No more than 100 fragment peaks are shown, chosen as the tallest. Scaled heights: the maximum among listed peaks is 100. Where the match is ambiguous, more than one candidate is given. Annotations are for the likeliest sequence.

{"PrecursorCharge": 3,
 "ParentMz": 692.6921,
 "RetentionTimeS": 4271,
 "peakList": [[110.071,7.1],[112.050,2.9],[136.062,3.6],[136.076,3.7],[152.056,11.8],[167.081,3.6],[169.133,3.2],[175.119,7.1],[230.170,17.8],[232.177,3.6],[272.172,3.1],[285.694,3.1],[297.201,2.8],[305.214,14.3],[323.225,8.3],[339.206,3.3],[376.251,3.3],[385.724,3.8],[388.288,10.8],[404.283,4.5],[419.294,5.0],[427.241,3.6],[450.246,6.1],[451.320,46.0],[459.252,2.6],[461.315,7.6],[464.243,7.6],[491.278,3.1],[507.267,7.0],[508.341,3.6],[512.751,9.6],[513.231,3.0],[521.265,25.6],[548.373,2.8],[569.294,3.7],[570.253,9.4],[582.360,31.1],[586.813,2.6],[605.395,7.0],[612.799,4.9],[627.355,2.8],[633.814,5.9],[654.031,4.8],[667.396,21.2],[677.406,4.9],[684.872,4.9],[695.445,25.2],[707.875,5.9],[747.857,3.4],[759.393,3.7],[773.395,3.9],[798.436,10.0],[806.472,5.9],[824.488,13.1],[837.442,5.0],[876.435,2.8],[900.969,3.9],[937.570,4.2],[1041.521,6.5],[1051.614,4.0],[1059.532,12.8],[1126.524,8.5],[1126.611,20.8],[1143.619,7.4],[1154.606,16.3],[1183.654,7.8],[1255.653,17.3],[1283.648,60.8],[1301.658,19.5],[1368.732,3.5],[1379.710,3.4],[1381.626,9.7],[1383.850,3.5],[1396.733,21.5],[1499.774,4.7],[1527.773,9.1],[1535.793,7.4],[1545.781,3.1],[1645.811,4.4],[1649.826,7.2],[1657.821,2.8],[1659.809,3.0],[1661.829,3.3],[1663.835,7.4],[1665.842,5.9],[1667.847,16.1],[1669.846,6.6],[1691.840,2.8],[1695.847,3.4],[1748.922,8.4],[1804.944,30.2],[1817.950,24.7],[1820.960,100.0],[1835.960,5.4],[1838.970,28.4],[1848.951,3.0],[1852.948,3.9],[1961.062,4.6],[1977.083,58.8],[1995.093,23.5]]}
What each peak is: b8-H3PO4 at 1283.648 | y1 at 451.320 | y2 at 582.360 | b6-H3PO4^2 at 521.265 | y3 at 695.445 | b9-H3PO4 at 1396.733 | b3-H3PO4 at 667.396 | b7-H3PO4 at 1154.606 | whole tag at 305.214 | y4 at 824.488 | b4-H3PO4 at 798.436 | b8 at 1381.626 | b6^2 at 570.253 | b10-H3PO4 at 1527.773 | b1 at 461.315 | b5-H3PO4^2 at 464.243 | immonium H at 110.071 | b6-H3PO4 at 1041.521 | y4-H2O at 806.472 | y5 at 937.570 | y6 at 1051.614 | y10-H3PO4^2 at 759.393 | b9^2 at 747.857 | b5^2 at 513.231
Proposed sequence: [+304.2071]-RHS[+79.9663]MENLELMK[+304.2071]
Chance of being right: 0.99
Formula: C73[13C]14H149N20[15N]4O27PS2
Error: -0.5 ppm
Bond coverage: 7 of 10
Observed mass: 2075.054 Da

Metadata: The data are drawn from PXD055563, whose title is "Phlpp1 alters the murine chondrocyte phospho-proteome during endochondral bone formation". Derived from Mus musculus. Digest: trypsin. Spectra were acquired on Orbitrap Fusion Lumos.